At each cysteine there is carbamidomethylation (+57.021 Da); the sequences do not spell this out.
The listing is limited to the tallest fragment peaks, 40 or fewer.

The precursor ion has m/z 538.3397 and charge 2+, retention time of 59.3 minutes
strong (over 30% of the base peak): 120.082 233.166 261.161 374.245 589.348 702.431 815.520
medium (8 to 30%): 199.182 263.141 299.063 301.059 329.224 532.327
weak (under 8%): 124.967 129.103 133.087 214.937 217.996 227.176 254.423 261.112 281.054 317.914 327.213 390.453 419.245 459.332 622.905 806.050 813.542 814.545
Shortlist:
1. FLLLGLRPF (prob. 99%)
Molecular formula: C55H86N12O10
Monoisotopic mass: 1074.6590 Da
Matched intensity: 87%
Bond coverage: 6 of 8
Measured neutral mass: 1074.665 Da
Order not fixed by the main ion series: F1-L2, P8-F9
Fragment ions: 589.348 is y(5), 233.166 is a(2), 261.161 is b(2), 815.520 is y(7), 702.431 is y(6), 374.245 is b(3), 120.082 is imm(F), 263.141 is y(2), 532.327 is y(4), 199.182 is LL-CO internal, 419.245 is y(3), 813.542 is b(7), 327.213 is GLR internal, 227.176 is LL internal

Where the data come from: Organism(s): Homo sapiens. Dissociation method: HCD.